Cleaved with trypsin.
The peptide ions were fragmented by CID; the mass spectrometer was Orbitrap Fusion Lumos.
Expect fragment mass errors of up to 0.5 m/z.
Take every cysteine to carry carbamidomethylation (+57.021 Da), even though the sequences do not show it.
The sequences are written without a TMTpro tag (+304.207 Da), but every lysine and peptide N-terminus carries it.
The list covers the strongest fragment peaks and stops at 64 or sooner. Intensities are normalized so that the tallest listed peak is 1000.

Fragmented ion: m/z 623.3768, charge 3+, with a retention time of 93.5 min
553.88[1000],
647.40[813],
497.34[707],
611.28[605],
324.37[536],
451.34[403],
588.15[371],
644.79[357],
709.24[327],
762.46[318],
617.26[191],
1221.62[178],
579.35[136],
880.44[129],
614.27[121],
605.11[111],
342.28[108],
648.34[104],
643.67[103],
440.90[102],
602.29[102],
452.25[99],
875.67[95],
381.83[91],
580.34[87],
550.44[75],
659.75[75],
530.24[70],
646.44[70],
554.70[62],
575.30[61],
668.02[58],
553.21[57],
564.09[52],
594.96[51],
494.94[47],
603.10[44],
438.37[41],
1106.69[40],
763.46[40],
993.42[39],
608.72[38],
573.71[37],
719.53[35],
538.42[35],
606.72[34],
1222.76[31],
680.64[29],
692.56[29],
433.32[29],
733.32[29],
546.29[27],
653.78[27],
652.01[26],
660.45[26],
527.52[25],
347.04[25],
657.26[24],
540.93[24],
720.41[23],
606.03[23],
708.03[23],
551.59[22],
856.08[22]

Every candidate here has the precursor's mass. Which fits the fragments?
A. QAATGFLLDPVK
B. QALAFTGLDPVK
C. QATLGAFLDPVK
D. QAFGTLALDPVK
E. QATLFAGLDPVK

A
b and y ion matches: 16 for A, 13 for B, 13 for C, 14 for D and 13 for E.

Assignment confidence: 99%
Matched peaks: 324.37 -> y3++; 381.83 -> y4++; 438.37 -> y5++; 440.90 -> b6++; 451.34 -> y1; 452.25 -> y1 iso1; 494.94 -> y6++; 497.34 -> b7++; 550.44 -> y2; 551.59 -> y2 iso1; 553.88 -> b8++; 575.30 -> b3; 602.29 -> b9-H2O++; 611.28 -> b9++; 617.26 -> p-H2O+++; 647.40 -> y3; 648.34 -> y3 iso1; 709.24 -> b11++; 733.32 -> b5; 762.46 -> y4; 763.46 -> y4 iso1; 875.67 -> y5; 880.44 -> b6; 1106.69 -> b8; 1221.62 -> b9; 1222.76 -> b9 iso1